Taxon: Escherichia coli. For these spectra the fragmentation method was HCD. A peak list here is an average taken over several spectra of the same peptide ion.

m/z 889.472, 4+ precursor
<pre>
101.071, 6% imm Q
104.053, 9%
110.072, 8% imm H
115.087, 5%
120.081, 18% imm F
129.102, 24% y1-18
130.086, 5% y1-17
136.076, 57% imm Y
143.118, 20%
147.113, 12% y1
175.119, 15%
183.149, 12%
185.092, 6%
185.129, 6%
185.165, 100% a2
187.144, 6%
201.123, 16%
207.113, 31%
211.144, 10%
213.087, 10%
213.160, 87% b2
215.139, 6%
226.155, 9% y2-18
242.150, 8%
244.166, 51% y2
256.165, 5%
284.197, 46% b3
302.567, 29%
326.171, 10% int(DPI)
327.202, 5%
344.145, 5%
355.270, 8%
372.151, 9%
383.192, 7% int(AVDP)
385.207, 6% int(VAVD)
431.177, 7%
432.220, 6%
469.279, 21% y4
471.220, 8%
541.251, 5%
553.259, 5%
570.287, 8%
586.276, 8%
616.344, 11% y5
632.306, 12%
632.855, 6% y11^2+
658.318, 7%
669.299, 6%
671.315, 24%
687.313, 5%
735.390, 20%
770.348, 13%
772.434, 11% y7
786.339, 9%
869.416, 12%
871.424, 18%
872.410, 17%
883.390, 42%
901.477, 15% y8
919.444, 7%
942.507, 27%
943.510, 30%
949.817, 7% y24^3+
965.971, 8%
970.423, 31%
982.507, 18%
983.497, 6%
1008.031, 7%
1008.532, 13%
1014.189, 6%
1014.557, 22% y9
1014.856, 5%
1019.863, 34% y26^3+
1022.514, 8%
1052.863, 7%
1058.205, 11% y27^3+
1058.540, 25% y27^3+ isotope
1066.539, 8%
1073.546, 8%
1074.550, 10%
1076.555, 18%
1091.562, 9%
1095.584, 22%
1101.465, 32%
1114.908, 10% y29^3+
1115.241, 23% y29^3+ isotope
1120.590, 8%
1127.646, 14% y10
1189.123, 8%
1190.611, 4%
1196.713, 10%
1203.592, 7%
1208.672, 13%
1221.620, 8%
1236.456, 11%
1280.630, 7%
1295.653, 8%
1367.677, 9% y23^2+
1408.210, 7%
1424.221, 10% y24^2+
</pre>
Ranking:
#1 IVAVDPILNDEHYINNKNDLHLIEGVFPQPK | 0.99
Modified residues: none | Formula: C162H252N42O48 | Theoretical neutral mass: 3553.8569 Da | Explained intensity: 45% | Cleavages seen: 15 of 30